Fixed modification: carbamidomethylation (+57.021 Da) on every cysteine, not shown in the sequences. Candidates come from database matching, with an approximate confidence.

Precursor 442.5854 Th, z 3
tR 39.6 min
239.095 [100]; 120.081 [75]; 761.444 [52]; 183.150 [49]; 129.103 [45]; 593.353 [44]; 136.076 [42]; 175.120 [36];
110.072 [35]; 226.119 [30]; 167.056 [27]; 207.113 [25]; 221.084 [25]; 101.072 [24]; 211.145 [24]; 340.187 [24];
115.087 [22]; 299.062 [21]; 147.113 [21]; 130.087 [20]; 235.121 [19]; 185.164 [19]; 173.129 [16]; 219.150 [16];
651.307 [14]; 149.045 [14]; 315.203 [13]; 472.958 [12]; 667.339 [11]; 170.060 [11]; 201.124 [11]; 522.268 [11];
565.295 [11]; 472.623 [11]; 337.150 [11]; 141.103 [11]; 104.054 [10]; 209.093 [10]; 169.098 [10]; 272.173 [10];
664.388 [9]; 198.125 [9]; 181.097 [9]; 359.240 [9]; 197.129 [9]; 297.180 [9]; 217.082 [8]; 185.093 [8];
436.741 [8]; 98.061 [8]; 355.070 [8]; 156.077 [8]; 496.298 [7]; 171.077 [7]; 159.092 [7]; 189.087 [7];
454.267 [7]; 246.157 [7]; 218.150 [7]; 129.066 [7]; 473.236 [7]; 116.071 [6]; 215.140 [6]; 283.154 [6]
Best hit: PLEPQPAPHLAR, probability 99%
PTMs: none | Formula: C60H96N18O16 | Monoisotopic mass: 1324.7252 Da | Error: +6.9 ppm | Share of listed intensity explained: 30% | Backbone bonds with an ion: 9 of 11 | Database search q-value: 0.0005 | Protein: 116 kDa U5 small nuclear ribonucleoprotein component (EFTUD2, Q15029) | Position in protein: 920-931 | Species: Homo sapiens | Precursor neutral mass: 1324.734 Da | Residues whose order the peaks leave open: P1-L2, P4-Q5
Interpreted peaks:
239.095 [100] <?>; 120.081 [75] <?>; 761.444 [52] <y7+>; 183.150 [49] <a2+>; 129.103 [45] <?>; 593.353 [44] <y5+>; 136.076 [42] <?>; 175.120 [36] <y1+>;
110.072 [35] <imm. H>; 226.119 [30] <?>; 167.056 [27] <?>; 207.113 [25] <?>; 221.084 [25] <?>; 101.072 [24] <imm. Q>; 211.145 [24] <b2+>; 340.187 [24] <b3+>;
115.087 [22] <?>; 299.062 [21] <?>; 147.113 [21] <?>; 130.087 [20] <?>; 235.121 [19] <?>; 185.164 [19] <?>; 173.129 [16] <?>; 219.150 [16] <?>;
651.307 [14] <?>; 149.045 [14] <?>; 315.203 [13] <?>; 472.958 [12] <?>; 667.339 [11] <?>; 170.060 [11] <?>; 201.124 [11] <?>; 522.268 [11] <?>;
565.295 [11] <b5+>; 472.623 [11] <?>; 337.150 [11] <?>; 141.103 [11] <?>; 104.054 [10] <?>; 209.093 [10] <?>; 169.098 [10] <?>; 272.173 [10] <?>;
664.388 [9] <y6+>; 198.125 [9] <?>; 181.097 [9] <?>; 359.240 [9] <y3+>; 197.129 [9] <?>; 297.180 [9] <y5++>; 217.082 [8] <?>; 185.093 [8] <?>;
436.741 [8] <y8-NH3++>; 98.061 [8] <?>; 355.070 [8] <?>; 156.077 [8] <?>; 496.298 [7] <y4+>; 171.077 [7] <?>; 159.092 [7] <?>; 189.087 [7] <?>;
454.267 [7] <?>; 246.157 [7] <y2+>; 218.150 [7] <?>; 129.066 [7] <?>; 473.236 [7] <?>; 116.071 [6] <?>; 215.140 [6] <?>; 283.154 [6] <?>

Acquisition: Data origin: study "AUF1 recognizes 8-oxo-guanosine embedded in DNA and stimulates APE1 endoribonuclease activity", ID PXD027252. Species sampled: Homo sapiens. The enzyme used for digestion was trypsin. Acquired on Q Exactive with HCD.